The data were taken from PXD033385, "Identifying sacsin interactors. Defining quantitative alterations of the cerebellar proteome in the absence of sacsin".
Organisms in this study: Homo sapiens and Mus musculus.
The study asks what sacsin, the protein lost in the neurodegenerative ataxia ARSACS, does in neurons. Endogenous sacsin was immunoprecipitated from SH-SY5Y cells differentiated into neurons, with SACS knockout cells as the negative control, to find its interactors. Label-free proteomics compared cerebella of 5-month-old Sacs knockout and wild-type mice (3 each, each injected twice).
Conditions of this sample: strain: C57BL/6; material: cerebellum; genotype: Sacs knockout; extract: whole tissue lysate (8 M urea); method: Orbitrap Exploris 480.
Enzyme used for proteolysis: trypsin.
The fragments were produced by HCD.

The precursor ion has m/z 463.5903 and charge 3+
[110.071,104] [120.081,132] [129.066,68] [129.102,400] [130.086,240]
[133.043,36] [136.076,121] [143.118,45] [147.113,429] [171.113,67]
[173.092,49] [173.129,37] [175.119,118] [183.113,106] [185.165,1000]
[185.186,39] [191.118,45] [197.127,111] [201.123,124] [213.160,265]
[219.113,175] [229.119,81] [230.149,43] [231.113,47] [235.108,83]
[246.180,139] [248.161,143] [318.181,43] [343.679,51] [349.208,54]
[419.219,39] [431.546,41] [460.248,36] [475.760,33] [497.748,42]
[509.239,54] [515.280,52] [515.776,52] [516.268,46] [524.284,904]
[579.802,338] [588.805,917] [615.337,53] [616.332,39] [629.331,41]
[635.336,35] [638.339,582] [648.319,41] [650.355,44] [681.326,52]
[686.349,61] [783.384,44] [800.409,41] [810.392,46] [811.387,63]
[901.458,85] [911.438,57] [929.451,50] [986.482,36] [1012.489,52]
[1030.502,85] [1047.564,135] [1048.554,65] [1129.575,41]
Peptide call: LVEPLRATC(+57.02)TTK
ID confidence: almost certain
Modifications: carbamidomethylation on C9
Elemental formula: C59H105N17O19S
Calculated monoisotopic mass: 1387.7493 Da
Mass error: -0.2 ppm
Intensity explained: 70%
Bond coverage: 10 of 11
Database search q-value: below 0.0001
Fragment annotation: 185.165 (a2), 588.805 (y10²⁺), 524.284 (y9²⁺), 638.339 (y11²⁺), 147.113 (y1), 129.102 (y1-H2O), 579.802 (y10-H2O²⁺), 213.160 (b2), 130.086 (y1-NH3), 248.161 (y2), 1047.564 (y9), 201.123 (internal-VE-CO), 229.119 (internal-VE), 349.208 (y3), 509.239 (y4), 515.280 (y9-H2O²⁺), 515.776 (y9-NH3²⁺), 681.326 (y6), 173.092 (internal-AT), 230.149 (y2-H2O), 629.331 (y11-H2O²⁺), 419.219 (y7²⁺), 133.043 (imm. C(cam)), 475.760 (y8²⁺)